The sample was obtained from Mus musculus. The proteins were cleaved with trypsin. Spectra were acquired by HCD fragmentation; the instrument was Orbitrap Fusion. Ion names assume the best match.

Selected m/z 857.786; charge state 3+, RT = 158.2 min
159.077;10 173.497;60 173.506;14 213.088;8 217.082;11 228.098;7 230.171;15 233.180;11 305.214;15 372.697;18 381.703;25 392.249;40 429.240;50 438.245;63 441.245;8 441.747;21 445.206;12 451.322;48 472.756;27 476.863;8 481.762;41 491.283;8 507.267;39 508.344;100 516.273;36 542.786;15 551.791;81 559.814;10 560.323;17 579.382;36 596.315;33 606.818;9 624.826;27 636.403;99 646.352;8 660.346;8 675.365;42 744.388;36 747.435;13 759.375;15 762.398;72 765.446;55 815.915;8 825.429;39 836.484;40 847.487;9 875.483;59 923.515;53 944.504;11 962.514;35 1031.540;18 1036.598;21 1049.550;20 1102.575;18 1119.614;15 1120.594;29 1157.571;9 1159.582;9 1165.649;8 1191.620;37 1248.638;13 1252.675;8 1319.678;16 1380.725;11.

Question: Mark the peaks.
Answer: 159.077 is SA internal; 217.082 is SE internal; 305.214 is tag ion; 392.249 is b1; 451.322 is y1; 508.344 is y2; 579.382 is y3; 636.403 is y4; 675.365 is b4; 744.388 is b5-H2O; 747.435 is y5-H2O; 762.398 is b5; 765.446 is y5; 836.484 is y6; 847.487 is a6; 875.483 is b6; 923.515 is y7; 944.504 is b7-H2O; 962.514 is b7; 1031.540 is b8-H2O; 1036.598 is y8; 1049.550 is b8; 1102.575 is b9-H2O; 1120.594 is b9; 1165.649 is y9; 1191.620 is b10; 1248.638 is b11; 1252.675 is y10; 1319.678 is b12; 1380.725 is y12

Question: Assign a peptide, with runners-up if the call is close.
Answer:
1. [TMTpro]-SPADSLSSAAGASELSAEGAGK[TMTpro] | 99%

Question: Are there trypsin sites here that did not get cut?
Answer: There are none.

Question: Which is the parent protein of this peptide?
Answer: Interferon regulatory factor 2-binding protein 2 (Irf2bp2, E9Q1P8), residues 250 to 271.

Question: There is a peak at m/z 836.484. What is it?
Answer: The ion at m/z 836.484 is y6, corresponding to the last 6 residues (AEGAGK), charge 1+.

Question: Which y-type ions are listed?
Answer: y1, y2, y3, y4, y5, y6, y7, y8, y9, y10 and y12.